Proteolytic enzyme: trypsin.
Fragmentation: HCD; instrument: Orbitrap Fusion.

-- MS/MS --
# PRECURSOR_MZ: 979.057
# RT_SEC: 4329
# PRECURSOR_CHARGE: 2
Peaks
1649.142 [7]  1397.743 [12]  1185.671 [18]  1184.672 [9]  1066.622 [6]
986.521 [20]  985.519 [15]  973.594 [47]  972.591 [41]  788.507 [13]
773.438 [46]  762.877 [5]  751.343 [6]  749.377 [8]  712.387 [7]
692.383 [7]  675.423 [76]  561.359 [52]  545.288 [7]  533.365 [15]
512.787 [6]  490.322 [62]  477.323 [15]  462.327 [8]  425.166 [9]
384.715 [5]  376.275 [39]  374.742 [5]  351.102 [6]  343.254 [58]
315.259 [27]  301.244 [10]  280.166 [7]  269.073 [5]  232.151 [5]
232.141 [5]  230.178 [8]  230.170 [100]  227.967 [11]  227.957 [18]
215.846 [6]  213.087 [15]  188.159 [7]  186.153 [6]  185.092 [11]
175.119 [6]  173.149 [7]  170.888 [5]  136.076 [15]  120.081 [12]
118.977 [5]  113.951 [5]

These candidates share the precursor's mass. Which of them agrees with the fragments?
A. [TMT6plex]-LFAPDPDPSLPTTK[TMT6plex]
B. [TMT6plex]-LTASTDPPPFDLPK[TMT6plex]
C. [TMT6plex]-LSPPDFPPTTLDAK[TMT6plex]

A
In terms of matched b and y ions, the counts are 11 for A, 2 for B and 3 for C.

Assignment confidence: 99%
Assigned peaks: y1 (376.275); y2 (477.323); y4 (675.423); y5 (788.507); y7 (972.591); y9 (1184.672); b1 (343.254); b2 (490.322); b3 (561.359); b5 (773.438); b7 (985.519); a1 (315.259); a2 (462.327); a3 (533.365); internal-PS (185.092); internal-PD (213.087); internal-PDPD (425.166); imm. F (120.081); whole tag (230.170); y7 M+1 (973.594)